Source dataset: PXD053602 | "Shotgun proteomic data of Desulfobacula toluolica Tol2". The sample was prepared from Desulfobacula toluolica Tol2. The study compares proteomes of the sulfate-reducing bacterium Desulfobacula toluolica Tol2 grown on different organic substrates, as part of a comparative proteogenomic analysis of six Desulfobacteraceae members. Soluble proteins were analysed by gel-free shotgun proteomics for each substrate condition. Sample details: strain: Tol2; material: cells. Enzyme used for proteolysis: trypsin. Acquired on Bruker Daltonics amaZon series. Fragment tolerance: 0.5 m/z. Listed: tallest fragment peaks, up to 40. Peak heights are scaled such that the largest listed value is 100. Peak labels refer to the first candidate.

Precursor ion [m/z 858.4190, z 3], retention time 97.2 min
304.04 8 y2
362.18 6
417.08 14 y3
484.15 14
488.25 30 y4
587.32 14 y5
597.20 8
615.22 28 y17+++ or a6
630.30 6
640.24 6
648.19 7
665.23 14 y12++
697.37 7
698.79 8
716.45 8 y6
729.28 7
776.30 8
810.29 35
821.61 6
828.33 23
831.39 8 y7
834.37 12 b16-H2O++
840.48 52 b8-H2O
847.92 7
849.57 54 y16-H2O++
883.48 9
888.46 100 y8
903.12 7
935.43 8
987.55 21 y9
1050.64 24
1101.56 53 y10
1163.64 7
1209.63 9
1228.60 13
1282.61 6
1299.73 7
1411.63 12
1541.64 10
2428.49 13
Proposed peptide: PVM[Oxidation]LDASKEDAADINVGDEVALER [75%] / P[Oxidation]VMLDASKEDAADINVGDEVALER [10%]
Source protein: sulfate adenylyltransferase (sat2, K0NRF4) | Organism: Desulfobacula toluolica | Neutral mass: 2572.235 Da